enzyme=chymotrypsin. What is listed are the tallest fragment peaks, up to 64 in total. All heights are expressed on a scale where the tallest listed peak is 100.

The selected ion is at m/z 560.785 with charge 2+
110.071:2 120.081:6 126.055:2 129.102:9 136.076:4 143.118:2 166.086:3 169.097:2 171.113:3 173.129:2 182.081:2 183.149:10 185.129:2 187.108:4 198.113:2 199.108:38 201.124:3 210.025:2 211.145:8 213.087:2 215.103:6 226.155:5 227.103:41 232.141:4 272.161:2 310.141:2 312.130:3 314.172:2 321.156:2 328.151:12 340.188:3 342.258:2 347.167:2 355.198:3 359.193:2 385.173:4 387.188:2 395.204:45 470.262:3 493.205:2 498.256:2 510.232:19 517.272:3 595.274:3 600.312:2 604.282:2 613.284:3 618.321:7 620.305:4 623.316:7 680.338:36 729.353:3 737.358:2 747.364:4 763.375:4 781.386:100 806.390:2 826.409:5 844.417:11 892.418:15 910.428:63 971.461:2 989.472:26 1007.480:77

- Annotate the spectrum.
  136.076 = Imm-Y; 143.118 = int GI-CO; 171.113 = int GI; 182.081 = y1+; 183.149 = a2+; 199.108 = int PE-CO; 211.145 = b2+; 227.103 = int PE; 272.161 = int TGI; 310.141 = int PET-H2O; 321.156 = y2-NH3+; 328.151 = int PET; 340.188 = b3+; 385.173 = int PETG; 387.188 = int TGID; 395.204 = y3+; 470.262 = a5+; 493.205 = y4-NH3+; 498.256 = b5+; 510.232 = y4+; 613.284 = int PETGID; 623.316 = y5+; 680.338 = y6+; 763.375 = y7-H2O+; 781.386 = y7+; 892.418 = y8-H2O+; 910.428 = y8+; 989.472 = y9-H2O+; 1007.480 = y9+

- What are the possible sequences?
  1. IPETGIDGRY - high

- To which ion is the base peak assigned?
  At m/z 781.386 the ion is y7+, which denotes the last 7 residues (TGIDGRY), charge 1+.

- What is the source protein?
  Probable sodium/potassium-transporting ATPase subunit beta-3 (nkb-3, Q9XUY5), residues 242 to 251.

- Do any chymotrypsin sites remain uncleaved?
  Zero missed sites.